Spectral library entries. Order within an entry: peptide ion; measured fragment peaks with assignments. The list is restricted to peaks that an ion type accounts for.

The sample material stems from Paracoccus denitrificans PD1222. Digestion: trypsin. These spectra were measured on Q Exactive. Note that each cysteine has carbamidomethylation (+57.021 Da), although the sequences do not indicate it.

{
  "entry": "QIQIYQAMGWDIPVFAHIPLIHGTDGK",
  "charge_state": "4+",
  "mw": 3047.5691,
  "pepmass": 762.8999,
  "msms": {"214.156": [23, "a2"], "216.113": [12, "int GW-CO"], "225.124": [9, "b2-NH3"], "242.150": [13, "b2"], "244.109": [24, "int GW"], "292.129": [16, "int YQ"], "302.113": [17, "int WD"], "344.196": [14, "int PVF"], "352.199": [11, "b3-H2O"], "353.183": [47, "b3-NH3"], "359.136": [46, "int GWD"], "363.167": [6, "int YQA"], "370.211": [23, "b3"], "405.213": [12, "int QIY"], "415.233": [13, "int PVFA"], "465.283": [10, "b4-H2O"], "466.267": [25, "b4-NH3"], "469.258": [10, "y9^2"], "472.219": [12, "int GWDI"], "477.228": [23, "y5"], "483.293": [23, "b4"], "490.175": [12, "int MGWD"], "552.294": [31, "int PVFAH"], "614.291": [31, "y6"], "646.355": [16, "b5"], "665.378": [40, "int PVFAHI"], "703.382": [11, "y13^2"], "727.370": [11, "y7"], "774.414": [15, "b6"], "801.444": [100, "y15^2"], "827.440": [14, "b7-H2O"], "828.430": [19, "b7-NH3"], "845.453": [32, "b7"], "915.503": [18, "y17^2"], "919.501": [9, "y9-H2O"], "937.510": [97, "y9"], "976.487": [6, "b8"], "1033.519": [12, "b9"], "1037.050": [28, "y19^2"], "1050.594": [18, "y10"], "1187.658": [14, "y11"], "1258.696": [11, "y12"], "1601.871": [20, "y15"]}
}
Certainty: very strong

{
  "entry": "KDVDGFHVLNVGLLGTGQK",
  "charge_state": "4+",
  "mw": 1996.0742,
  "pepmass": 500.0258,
  "msms": {"143.118": [6, "int GL-CO"], "147.113": [8, "y1"], "159.077": [11, "int GT"], "171.113": [7, "int GL"], "186.088": [6, "int GQ"], "186.124": [5, "int NV-CO"], "214.119": [7, "int NV"], "228.134": [5, "int LN"], "244.129": [4, "b2"], "257.161": [5, "y2-H2O"], "258.145": [7, "y2-NH3"], "275.173": [5, "y2"], "293.171": [8, "y6-H2O^2"], "302.178": [6, "y6^2"], "332.193": [18, "y3"], "344.157": [5, "int GTGQ"], "400.190": [25, "b7^2"], "433.241": [16, "y4"], "449.725": [16, "b8^2"], "472.252": [20, "y5-H2O"], "490.263": [100, "y5"], "506.268": [14, "b9^2"], "554.283": [5, "b10-H2O^2"], "554.776": [8, "b10-NH3^2"], "563.289": [68, "b10^2"], "585.337": [6, "y6-H2O"], "603.347": [46, "y6"], "612.824": [10, "b11^2"], "632.823": [8, "b12-NH3^2"], "641.333": [49, "b12^2"], "662.312": [7, "b6"], "697.875": [8, "b13^2"], "716.429": [11, "y7"], "773.458": [5, "y8"], "799.373": [12, "b7"], "898.446": [9, "b8"], "1281.653": [4, "b12"]}
}
Certainty: very strong